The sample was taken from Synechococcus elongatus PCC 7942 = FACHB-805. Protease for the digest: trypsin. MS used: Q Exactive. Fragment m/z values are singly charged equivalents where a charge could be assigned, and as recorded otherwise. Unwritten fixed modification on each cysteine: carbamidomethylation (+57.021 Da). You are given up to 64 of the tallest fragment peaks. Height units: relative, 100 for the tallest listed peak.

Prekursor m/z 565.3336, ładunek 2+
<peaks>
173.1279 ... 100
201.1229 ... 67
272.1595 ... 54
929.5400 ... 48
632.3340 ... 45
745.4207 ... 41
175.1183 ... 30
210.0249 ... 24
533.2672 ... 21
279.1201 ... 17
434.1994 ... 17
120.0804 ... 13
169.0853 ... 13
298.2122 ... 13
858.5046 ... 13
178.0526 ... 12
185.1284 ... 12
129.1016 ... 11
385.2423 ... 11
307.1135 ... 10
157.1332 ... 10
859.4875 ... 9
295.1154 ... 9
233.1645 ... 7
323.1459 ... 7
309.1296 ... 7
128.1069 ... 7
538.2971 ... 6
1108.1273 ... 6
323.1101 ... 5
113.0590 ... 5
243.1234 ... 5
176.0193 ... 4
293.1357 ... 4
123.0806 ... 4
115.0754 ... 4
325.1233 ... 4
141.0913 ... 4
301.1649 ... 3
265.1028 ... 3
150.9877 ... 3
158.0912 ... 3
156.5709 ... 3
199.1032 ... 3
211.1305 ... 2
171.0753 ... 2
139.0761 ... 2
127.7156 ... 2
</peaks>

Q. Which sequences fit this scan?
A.
#1 TVALLVVSGDR (confidence 99%)

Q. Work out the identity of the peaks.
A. 173.1279 (a2+) | 201.1229 (b2+) | 272.1595 (b3+) | 929.5400 (y9+) | 632.3340 (y6+) | 745.4207 (y7+) | 175.1183 (y1+) | 533.2672 (y5+) | 434.1994 (y4+) | 298.2122 (int ALL) | 858.5046 (y8+) | 185.1284 (int AL) | 385.2423 (b4+) | 157.1332 (int AL-CO) | 158.0912 (y1-NH3+)

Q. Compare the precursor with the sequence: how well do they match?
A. The calculated value is m/z 565.3324, and the resulting error is +2.1 ppm.